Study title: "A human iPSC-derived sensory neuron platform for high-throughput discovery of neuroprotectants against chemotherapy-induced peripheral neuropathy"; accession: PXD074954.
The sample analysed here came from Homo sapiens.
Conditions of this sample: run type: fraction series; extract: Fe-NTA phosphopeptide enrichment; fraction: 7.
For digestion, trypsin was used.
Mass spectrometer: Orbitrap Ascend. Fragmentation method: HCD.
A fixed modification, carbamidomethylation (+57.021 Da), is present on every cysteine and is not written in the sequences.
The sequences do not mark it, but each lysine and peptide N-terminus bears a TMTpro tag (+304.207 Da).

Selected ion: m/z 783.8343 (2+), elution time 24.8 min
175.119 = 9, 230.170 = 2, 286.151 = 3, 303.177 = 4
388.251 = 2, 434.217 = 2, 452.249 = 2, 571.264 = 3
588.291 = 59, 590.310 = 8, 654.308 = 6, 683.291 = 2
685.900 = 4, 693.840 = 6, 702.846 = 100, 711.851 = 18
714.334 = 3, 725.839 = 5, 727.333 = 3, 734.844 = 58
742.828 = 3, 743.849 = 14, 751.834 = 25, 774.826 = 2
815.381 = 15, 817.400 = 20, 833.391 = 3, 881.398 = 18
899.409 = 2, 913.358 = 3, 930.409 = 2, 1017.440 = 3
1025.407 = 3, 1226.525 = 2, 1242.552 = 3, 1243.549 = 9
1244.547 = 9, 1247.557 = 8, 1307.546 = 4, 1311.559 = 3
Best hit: M[Oxidation]SDTGS[Phospho]PGMQR
Confidence: 98%
Runners-up: n/a
Mods: oxidation on M1 and phosphorylation on S6 | Formula: C52[13C]7H101N16[15N]2O25PS2 | Calculated monoisotopic mass: 1565.6540 Da | Explained intensity: 50% | Backbone bonds with an ion: 6 of 10 | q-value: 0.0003 | From protein: Kinesin-like protein KIF1B (KIF1B, O60333) | Observed mass: 1565.654 Da
Fragment annotation:
175.119 = 9 <y1>, 230.170 = 2 <?>, 286.151 = 3 <y2-NH3>, 303.177 = 4 <y2>
388.251 = 2 <?>, 434.217 = 2 <y3>, 452.249 = 2 <b1>, 571.264 = 3 <y5-NH3>
588.291 = 59 <y5>, 590.310 = 8 <b3-CH4SO>, 654.308 = 6 <b3>, 683.291 = 2 <?>
685.900 = 4 <?>, 693.840 = 6 <?>, 702.846 = 100 <?>, 711.851 = 18 <?>
714.334 = 3 <y7-H3PO4>, 725.839 = 5 <?>, 727.333 = 3 <?>, 734.844 = 58 <parent-H3PO4(2+)>
742.828 = 3 <?>, 743.849 = 14 <?>, 751.834 = 25 <parent-CH4SO(2+)>, 774.826 = 2 <parent-H2O(2+)>
815.381 = 15 <y8-H3PO4>, 817.400 = 20 <?>, 833.391 = 3 <?>, 881.398 = 18 <b6-H3PO4>
899.409 = 2 <?>, 913.358 = 3 <y8>, 930.409 = 2 <y9-H3PO4>, 1017.440 = 3 <y10-H3PO4>
1025.407 = 3 <?>, 1226.525 = 2 <?>, 1242.552 = 3 <?>, 1243.549 = 9 <?>
1244.547 = 9 <?>, 1247.557 = 8 <?>, 1307.546 = 4 <?>, 1311.559 = 3 <?>